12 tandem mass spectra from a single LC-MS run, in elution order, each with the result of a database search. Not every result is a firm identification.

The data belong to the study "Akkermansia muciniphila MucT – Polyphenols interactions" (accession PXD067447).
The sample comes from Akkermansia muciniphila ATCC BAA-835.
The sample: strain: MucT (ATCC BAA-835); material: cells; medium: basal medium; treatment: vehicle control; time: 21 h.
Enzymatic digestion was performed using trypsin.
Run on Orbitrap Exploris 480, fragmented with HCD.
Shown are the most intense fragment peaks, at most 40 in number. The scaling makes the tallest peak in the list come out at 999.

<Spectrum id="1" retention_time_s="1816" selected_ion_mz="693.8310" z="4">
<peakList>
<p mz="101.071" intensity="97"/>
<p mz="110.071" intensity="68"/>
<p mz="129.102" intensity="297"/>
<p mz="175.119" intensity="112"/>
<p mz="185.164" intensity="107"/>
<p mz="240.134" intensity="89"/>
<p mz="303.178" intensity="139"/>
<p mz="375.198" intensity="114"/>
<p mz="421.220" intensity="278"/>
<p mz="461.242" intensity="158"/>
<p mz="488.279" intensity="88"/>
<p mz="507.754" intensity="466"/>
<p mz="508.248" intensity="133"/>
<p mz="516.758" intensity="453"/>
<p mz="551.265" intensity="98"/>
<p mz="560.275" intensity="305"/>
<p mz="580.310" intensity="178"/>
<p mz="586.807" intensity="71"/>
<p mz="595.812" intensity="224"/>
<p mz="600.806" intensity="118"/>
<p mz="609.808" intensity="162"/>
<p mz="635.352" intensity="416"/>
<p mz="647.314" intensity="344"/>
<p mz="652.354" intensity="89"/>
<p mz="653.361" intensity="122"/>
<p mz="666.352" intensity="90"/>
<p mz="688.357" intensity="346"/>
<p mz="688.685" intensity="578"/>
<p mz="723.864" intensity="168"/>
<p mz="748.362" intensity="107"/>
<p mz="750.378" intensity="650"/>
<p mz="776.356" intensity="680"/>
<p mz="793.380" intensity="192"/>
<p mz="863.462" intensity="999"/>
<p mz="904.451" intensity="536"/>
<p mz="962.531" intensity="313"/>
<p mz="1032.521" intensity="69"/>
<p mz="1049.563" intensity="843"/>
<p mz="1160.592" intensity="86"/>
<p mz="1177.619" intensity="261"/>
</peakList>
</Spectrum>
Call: unassigned

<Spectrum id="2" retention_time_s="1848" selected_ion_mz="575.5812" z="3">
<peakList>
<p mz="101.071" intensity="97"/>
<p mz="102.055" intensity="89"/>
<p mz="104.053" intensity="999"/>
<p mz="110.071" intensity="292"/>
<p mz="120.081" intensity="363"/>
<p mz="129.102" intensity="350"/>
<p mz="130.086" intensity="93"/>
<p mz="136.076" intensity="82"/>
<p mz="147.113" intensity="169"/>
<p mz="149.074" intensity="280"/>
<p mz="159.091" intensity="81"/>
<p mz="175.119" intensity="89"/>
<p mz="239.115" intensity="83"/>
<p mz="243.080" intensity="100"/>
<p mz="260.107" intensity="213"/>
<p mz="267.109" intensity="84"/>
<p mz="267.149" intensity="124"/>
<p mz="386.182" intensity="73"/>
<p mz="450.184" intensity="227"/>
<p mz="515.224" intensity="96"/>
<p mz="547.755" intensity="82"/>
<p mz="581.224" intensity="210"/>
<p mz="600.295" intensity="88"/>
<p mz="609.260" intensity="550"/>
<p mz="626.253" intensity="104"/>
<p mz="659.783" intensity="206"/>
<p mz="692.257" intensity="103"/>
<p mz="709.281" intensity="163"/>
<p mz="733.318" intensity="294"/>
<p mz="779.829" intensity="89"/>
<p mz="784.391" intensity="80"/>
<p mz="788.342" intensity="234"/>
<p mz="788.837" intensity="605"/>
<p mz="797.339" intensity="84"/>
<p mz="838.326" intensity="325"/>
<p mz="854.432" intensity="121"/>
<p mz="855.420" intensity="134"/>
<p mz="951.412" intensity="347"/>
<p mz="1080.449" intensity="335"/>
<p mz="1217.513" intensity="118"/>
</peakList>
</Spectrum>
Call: none found

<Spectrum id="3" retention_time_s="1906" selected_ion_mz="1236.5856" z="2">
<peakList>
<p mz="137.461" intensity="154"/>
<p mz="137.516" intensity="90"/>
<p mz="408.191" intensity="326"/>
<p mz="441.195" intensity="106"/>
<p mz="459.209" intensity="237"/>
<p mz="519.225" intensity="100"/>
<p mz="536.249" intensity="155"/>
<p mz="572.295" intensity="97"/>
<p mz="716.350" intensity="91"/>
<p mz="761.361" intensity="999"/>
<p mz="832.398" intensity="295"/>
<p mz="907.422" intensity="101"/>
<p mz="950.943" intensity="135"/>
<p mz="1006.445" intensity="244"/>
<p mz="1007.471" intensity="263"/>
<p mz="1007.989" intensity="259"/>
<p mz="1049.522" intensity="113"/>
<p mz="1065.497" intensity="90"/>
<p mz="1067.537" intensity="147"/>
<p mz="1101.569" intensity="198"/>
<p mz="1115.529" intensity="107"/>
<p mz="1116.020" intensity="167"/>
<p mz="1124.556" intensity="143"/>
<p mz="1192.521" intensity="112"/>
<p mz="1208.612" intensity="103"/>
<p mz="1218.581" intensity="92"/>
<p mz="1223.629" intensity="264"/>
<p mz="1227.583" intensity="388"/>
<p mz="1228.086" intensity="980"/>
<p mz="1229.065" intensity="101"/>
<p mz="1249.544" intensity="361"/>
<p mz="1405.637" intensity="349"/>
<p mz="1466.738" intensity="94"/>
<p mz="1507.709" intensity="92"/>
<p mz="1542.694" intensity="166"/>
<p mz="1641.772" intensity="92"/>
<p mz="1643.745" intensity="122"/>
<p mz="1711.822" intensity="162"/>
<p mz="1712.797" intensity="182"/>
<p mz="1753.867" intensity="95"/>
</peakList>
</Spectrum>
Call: EITDISGLTHGVGWC(pam)APQQGTCK
Reliability: 0.90
Formula: C105H166N30O35S2
Order not shown by the fragments: E1-I2, T3-D4, P17-Q18, G20-K23
Peaks accounted for: 761.361 = y_7+, 1228.086 = precursor-NH3++, 1227.583 = precursor-H2O++, 1249.544 = y_11+, 1405.637 = y_13+, 408.191 = y_4+, 832.398 = y_8+, 1223.629 = b_12+, 1006.445 = y_9+, 459.209 = b_4+, 1542.694 = y_14+, 1711.822 = b_16+, 536.249 = y_5+, 1067.537 = b_10+, 1124.556 = b_11+, 950.943 = y_18++, 1643.745 = y_15+, 1049.522 = b_10-H2O+, 1192.521 = y_10+, 1115.529 = y_21++, 441.195 = b_4-H2O+, 907.422 = y_17++, 519.225 = y_5-NH3+, 572.295 = b_5+, 1466.738 = b_14+, 716.350 = b_7+

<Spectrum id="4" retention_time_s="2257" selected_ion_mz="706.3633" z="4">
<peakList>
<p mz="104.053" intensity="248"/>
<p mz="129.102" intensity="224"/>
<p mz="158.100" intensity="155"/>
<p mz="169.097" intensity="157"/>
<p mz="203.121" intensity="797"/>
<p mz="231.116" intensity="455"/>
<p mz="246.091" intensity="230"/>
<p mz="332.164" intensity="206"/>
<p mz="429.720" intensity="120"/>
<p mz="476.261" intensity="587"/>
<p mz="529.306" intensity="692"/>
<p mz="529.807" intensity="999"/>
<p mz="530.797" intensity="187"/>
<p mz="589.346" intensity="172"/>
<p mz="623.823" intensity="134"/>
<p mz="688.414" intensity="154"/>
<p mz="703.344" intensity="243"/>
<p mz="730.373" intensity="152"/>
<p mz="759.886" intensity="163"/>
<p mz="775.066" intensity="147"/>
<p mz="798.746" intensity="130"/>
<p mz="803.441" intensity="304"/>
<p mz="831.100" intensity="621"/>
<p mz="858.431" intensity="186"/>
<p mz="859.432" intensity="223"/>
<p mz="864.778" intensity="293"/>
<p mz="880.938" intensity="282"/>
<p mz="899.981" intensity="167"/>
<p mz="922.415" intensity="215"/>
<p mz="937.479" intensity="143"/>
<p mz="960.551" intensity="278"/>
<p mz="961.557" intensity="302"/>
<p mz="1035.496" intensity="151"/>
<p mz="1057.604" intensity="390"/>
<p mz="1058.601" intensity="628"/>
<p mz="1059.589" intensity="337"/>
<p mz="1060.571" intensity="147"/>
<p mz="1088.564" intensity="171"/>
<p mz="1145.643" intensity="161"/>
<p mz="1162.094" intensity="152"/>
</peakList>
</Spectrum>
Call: MVTPAFSDC(pam)INKLGVDEKDVIPFGR
Reliability: 0.30
Peaks accounted for: 203.121 = a_2+, 831.100 = y_22+++, 476.261 = y_4+, 231.116 = b_2+, 803.441 = y_7+, 864.778 = y_23+++, 104.053 = immonium M, 332.164 = b_3+, 530.797 = y_9++, 589.346 = y_5+, 1088.564 = y_19++, 169.097 = internal PA, 688.414 = y_6+, 1162.094 = y_20++, 775.066 = y_20+++, 1060.571 = y_9+, 798.746 = y_21+++

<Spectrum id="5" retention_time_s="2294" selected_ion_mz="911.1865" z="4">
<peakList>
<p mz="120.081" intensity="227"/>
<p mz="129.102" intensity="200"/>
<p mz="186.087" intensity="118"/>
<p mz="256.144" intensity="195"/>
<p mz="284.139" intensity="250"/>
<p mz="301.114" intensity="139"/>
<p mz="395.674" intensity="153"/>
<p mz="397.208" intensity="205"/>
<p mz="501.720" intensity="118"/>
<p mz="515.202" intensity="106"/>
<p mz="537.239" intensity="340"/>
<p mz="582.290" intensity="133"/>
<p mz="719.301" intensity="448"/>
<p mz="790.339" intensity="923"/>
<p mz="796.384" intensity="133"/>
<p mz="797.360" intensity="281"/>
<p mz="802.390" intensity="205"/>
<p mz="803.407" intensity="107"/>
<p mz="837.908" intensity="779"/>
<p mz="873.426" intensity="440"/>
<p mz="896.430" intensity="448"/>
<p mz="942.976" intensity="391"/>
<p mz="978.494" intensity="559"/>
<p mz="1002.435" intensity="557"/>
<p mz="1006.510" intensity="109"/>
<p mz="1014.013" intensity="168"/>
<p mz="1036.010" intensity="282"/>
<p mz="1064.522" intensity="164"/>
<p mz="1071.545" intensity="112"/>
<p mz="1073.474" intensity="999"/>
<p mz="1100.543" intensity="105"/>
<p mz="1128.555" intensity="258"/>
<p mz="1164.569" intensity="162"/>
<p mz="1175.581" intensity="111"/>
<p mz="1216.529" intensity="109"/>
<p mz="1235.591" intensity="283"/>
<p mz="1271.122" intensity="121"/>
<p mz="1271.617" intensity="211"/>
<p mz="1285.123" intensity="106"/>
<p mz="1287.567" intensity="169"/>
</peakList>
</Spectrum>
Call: RDGYGTFVPCLHTVGAPLADGQVDVPWPC(pam)NEEK
Reliability: 0.35
Peaks accounted for: 1073.474 = y_8+, 790.339 = y_6+, 837.908 = b_16++, 978.494 = b_19++, 896.430 = b_8+, 942.976 = b_18++, 537.239 = y_8++, 1235.591 = b_24++, 1036.010 = b_20++, 797.360 = b_7+, 1128.555 = b_22++, 284.139 = internal PW, 120.081 = immonium F, 802.390 = b_15++, 397.208 = internal PLAD, 129.102 = y_1-H2O+, 256.144 = internal PW-CO, 1287.567 = y_10+, 1064.522 = b_21++, 395.674 = y_6++, 301.114 = internal DGQ, 582.290 = internal PLADGQ, 186.087 = internal GQ, 1285.123 = b_25++

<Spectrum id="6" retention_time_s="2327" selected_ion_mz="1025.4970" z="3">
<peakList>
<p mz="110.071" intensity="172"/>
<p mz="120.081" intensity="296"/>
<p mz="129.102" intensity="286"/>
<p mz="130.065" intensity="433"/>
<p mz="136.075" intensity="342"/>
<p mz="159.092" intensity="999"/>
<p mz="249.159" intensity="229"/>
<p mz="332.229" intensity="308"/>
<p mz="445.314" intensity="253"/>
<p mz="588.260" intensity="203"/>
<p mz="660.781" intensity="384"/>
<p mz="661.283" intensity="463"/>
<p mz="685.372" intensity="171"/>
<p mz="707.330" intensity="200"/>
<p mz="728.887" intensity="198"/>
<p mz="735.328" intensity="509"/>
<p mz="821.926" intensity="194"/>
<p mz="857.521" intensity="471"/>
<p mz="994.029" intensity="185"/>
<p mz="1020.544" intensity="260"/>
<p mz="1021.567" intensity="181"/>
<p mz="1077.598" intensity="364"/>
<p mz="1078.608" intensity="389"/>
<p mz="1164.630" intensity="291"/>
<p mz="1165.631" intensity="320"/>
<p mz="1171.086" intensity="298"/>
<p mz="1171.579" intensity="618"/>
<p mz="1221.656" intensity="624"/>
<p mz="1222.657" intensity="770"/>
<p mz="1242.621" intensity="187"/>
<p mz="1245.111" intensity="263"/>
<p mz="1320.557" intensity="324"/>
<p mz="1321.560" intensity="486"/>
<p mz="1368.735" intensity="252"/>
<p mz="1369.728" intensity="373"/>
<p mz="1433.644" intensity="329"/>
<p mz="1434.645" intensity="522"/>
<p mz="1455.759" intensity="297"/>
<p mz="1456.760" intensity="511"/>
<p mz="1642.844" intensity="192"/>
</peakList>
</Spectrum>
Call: YIC(pam)HFPETEEIWSFGSGYGGNALLGKK
Reliability: 0.35
Peaks accounted for: 159.092 = immonium W, 1222.657 = y_13+ isotope, 1221.656 = y_13+, 1434.645 = b_11+ isotope, 1456.760 = y_15+ isotope, 735.328 = b_5+, 1321.560 = b_10+ isotope, 857.521 = y_9+, 661.283 = b_10++ isotope, 1078.608 = y_11+ isotope, 660.781 = b_10++, 1369.728 = y_14+ isotope, 1077.598 = y_11+, 136.075 = immonium Y, 1433.644 = b_11+, 1320.557 = b_10+, 1165.631 = y_12+ isotope, 332.229 = y_3+, 1455.759 = y_15+, 120.081 = immonium F, 1164.630 = y_12+, 129.102 = y_1-H2O+, 445.314 = y_4+, 1368.735 = y_14+, 249.159 = a_2+, 588.260 = b_4+, 707.330 = a_5+, 110.071 = immonium H

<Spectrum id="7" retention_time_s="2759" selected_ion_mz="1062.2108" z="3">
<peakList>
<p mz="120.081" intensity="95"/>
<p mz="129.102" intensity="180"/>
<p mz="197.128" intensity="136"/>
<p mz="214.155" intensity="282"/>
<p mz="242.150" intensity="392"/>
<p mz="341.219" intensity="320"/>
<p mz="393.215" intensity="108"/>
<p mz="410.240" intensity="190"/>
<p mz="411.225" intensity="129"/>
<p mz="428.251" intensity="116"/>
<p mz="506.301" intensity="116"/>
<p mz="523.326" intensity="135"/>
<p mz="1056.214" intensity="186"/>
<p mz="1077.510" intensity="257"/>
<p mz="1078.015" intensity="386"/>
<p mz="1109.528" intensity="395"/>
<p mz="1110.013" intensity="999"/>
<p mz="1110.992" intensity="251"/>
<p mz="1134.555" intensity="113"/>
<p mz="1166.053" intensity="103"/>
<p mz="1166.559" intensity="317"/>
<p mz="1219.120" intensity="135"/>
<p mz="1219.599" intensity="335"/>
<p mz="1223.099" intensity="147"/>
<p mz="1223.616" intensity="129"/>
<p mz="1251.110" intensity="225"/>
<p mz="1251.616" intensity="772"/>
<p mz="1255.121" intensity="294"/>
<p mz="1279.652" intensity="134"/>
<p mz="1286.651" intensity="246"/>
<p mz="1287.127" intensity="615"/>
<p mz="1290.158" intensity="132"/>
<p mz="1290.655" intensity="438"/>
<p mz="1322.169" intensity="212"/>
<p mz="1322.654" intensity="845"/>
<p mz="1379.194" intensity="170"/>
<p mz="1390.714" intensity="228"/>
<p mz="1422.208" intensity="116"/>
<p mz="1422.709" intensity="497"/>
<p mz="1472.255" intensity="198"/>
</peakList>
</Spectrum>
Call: QLVSIAAGLIPFLEHDDAN(deam)RALM(ox)GSNMQR
Reliability: 0.50
Could also be: QLVSIAAGLIPFLEHDDANRALM(ox)GSN(deam)MQR (0.25); QLVSIAAGLIPFLEHDDANRALM(ox)GSNMQ(deam)R (0.10)
Peaks accounted for (best match): 1110.013 = y_19++, 1322.654 = y_24++, 1251.616 = y_22++, 1287.127 = y_23++, 1422.709 = y_26++, 1290.655 = y_24-CH4SO++, 242.150 = b_2+, 1078.015 = y_19-CH4SO++, 341.219 = b_3+, 1166.559 = y_20++, 214.155 = a_2+, 1390.714 = y_26-CH4SO++, 1472.255 = y_27++, 410.240 = b_4-H2O+, 1056.214 = precursor-H2O+++, 1379.194 = y_25++, 1223.099 = y_21++, 523.326 = b_5-H2O+, 411.225 = b_4-NH3+, 428.251 = b_4+, 1134.555 = y_20-CH4SO++, 120.081 = immonium F

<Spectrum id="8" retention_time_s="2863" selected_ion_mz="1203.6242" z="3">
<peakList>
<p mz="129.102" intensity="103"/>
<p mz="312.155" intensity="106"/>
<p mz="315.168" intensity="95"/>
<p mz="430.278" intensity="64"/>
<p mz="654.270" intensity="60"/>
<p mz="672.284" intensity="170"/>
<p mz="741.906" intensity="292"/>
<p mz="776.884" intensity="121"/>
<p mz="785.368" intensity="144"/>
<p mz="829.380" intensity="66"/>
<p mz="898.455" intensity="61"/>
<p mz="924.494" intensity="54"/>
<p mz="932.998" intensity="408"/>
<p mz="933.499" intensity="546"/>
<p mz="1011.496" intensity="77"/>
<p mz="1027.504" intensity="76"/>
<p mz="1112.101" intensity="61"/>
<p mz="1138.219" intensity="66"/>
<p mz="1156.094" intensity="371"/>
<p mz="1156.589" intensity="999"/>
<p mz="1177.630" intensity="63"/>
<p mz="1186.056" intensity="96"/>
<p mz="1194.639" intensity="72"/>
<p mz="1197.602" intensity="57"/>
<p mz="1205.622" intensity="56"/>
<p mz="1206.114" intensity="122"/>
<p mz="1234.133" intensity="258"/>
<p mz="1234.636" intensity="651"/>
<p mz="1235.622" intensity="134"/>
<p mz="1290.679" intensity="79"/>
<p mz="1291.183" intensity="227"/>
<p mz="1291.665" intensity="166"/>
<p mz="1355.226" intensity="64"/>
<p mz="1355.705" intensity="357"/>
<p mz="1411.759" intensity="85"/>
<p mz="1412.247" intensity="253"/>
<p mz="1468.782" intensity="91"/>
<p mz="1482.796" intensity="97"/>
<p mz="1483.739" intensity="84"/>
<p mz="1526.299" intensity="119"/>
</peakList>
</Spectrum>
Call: IDEAGADIIEIGVPFSDPVADGPVIEQASRDALAR selected as M+2
Reliability: 0.90
Formula: C157H252N42O55
Order not shown by the fragments: I1-D7, P14-D17, P18-D21, G22-D31, A32-R35
Peaks accounted for: 1156.589 = y_22++ isotope, 1234.636 = y_24++ isotope, 933.499 = y_18++ isotope, 932.998 = y_18++, 1156.094 = y_22++, 741.906 = y_14++, 1234.133 = y_24++, 1291.183 = y_25++ isotope, 672.284 = b_7+, 785.368 = b_8+, 1206.114 = y_23++ isotope, 312.155 = internal DPV, 1482.796 = y_14+, 1290.679 = y_25++, 1027.504 = b_10+, 430.278 = y_4+, 898.455 = b_9+, 654.270 = b_7-H2O+, 1197.602 = b_12+, 1205.622 = y_23++, 924.494 = y_18-NH3++

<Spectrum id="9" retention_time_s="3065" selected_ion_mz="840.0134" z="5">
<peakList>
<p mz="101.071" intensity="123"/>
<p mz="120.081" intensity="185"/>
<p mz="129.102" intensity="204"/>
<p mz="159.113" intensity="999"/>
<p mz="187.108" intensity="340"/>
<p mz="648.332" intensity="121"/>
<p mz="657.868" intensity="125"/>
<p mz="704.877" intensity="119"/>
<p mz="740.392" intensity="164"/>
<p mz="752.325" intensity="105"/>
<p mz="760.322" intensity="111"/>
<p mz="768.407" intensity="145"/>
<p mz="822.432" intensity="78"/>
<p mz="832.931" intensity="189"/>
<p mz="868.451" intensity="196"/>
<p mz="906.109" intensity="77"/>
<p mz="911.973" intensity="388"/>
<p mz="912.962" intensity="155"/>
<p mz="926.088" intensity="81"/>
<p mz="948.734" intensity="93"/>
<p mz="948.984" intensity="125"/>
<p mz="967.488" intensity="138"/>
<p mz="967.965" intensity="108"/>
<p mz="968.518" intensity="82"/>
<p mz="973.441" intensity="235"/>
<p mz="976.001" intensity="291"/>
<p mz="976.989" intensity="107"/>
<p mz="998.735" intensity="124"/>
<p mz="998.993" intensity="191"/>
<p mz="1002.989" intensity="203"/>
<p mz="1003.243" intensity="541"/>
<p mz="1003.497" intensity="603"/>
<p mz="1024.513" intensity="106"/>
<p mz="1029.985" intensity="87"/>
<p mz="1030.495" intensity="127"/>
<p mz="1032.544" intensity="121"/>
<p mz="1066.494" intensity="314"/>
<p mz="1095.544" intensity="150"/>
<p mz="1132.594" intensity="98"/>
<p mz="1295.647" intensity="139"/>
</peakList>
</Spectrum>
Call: SVSMDTVENAKSTMHALEAEIQSANAAITVAKDDLNYTR selected as M+1
Reliability: 0.90
Formula: C175H288N50O65S2
Order not shown by the fragments: S1-V2, S3-E18, A19-E20, N25-A26, T29-V30, K32-R39
Peaks accounted for: 159.113 = a_2+, 911.973 = y_17++, 187.108 = b_2+, 1066.494 = b_20++, 976.001 = y_18++, 868.451 = y_16++, 832.931 = y_15++, 740.392 = y_13++, 1095.544 = y_9+, 1295.647 = y_11+, 967.488 = y_18-NH3++, 101.071 = immonium Q, 648.332 = y_11++, 1032.544 = y_19++, 704.877 = y_12++, 1024.513 = y_8+, 1132.594 = y_21++

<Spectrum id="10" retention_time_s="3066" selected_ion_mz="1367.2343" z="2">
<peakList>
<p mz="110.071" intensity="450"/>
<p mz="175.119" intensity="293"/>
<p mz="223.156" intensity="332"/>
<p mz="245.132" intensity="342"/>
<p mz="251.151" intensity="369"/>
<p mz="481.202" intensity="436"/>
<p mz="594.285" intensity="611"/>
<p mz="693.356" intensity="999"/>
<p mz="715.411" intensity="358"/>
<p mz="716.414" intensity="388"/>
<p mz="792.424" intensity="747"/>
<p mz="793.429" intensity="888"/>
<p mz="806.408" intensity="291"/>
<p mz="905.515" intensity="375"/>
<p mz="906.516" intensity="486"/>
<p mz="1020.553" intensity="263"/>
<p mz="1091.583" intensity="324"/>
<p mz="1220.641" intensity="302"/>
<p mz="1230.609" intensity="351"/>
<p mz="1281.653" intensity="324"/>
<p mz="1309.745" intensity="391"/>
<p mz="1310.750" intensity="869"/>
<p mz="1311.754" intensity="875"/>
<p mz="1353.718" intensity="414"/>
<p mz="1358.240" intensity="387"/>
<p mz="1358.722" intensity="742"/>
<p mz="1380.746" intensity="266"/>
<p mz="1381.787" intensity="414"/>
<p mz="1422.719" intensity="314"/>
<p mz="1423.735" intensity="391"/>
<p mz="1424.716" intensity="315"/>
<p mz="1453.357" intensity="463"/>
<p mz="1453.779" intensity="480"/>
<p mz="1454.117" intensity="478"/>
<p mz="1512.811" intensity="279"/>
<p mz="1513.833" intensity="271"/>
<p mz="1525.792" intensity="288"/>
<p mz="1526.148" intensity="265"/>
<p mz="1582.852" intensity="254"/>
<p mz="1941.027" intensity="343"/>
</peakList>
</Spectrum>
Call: HIDDLVVLNAEMAPVGIIDLQDLAR selected as M+3
Reliability: 0.85
Could also be: HIDDLVVLN(deam)AEMAPVGIIDLQDLAR selected as M+2 (0.05)
The extra dalton could be deamidation or an isotope peak.
Formula: C120H200N32O38S
Order not shown by the fragments: H1-I2, N9-A13, P14-D19, L20-A24
Peaks accounted for (best match): 693.356 = b_6+, 793.429 = b_7+ isotope, 1311.754 = y_12+ 2nd isotope, 1310.750 = y_12+ isotope, 792.424 = b_7+, 594.285 = b_5+, 906.516 = b_8+ isotope, 110.071 = immonium H, 481.202 = b_4+, 1309.745 = y_12+, 716.414 = y_6+ isotope, 905.515 = b_8+, 251.151 = b_2+, 715.411 = y_6+, 223.156 = a_2+, 175.119 = y_1+

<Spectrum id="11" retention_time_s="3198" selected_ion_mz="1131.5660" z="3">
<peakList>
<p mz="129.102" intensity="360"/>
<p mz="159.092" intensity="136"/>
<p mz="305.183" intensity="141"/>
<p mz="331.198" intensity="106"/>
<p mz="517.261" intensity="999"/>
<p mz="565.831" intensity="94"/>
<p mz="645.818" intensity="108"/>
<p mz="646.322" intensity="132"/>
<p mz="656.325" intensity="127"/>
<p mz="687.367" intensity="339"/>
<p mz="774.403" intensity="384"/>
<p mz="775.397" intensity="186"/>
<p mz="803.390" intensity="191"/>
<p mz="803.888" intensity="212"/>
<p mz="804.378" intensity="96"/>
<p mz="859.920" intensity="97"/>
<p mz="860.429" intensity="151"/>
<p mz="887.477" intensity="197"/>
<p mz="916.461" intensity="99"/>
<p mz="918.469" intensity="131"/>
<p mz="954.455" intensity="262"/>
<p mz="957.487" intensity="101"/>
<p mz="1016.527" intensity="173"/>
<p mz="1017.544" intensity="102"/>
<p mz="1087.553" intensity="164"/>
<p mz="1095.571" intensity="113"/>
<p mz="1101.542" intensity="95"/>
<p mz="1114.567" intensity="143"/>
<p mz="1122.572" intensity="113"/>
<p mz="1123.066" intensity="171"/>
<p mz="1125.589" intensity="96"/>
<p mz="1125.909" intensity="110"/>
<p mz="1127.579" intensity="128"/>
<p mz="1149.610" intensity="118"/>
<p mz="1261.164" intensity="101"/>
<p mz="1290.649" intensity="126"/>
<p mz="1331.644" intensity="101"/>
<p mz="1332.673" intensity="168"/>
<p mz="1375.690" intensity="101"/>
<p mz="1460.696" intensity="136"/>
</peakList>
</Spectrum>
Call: KFAENVLDSTNAWELIVEDEAELSGLPDSAK selected as M+2
Reliability: 0.90
Formula: C149H232N36O54
Order not shown by the fragments: K1-A12, W13-E14, D19-E20, G25-L26, P27-D28, S29-K31
Peaks accounted for: 517.261 = y_5+, 774.403 = y_8+, 129.102 = y_1-H2O+, 687.367 = y_7+, 803.888 = b_14++ isotope, 887.477 = y_9+, 803.390 = b_14++, 1016.527 = y_10+, 1087.553 = y_11+, 860.429 = b_15++ isotope, 305.183 = y_3+, 159.092 = immonium W, 1460.696 = y_14+, 646.322 = b_12++ isotope, 1290.649 = b_12+, 645.818 = b_12++, 1331.644 = y_13+, 957.487 = b_17-NH3++, 916.461 = b_16++, 859.920 = b_15++

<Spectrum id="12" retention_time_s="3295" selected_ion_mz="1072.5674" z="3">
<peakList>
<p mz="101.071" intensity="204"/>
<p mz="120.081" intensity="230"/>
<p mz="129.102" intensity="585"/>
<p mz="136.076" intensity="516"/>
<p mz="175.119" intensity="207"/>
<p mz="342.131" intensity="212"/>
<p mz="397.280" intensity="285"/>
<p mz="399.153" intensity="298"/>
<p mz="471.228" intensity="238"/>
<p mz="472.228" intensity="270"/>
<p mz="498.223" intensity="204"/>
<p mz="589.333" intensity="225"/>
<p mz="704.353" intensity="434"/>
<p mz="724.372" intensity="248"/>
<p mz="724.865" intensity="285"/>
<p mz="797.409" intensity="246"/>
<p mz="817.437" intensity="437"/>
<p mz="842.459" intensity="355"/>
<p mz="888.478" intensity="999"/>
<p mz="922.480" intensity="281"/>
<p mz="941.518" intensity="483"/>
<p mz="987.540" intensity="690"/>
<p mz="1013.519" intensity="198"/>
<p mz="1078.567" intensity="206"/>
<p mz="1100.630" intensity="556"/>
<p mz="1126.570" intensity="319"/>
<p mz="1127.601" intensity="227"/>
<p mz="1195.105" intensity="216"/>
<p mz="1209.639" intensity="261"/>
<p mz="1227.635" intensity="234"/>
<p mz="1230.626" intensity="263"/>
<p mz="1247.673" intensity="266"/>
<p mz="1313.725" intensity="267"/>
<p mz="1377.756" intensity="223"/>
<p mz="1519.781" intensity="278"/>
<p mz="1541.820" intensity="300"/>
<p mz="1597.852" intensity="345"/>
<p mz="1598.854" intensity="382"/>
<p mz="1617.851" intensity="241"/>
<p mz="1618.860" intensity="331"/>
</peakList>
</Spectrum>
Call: AQLVSHVYDLTYGAVGPEDVLVALDDSIVR selected as M+1
Reliability: 0.45
Could also be: AQLVSHVYDLTYGAVGPEDVLVAIDDSIVR selected as M+1 (0.45)
The I/L forms fit the peaks equally well.
Peaks accounted for (best match): 888.478 = y_8+, 987.540 = y_9+, 1100.630 = y_10+, 136.076 = immonium Y, 817.437 = y_7+, 704.353 = y_6+, 1598.854 = y_15+ isotope, 1597.852 = y_15+, 1618.860 = b_15+ isotope, 1126.570 = b_10+, 399.153 = internal GPED, 397.280 = internal LVAL, 1209.639 = b_11-H2O+, 724.372 = b_13++, 1617.851 = b_15+, 1227.635 = b_11+, 589.333 = y_5+, 342.131 = internal PED, 175.119 = y_1+, 101.071 = immonium Q, 1013.519 = b_9+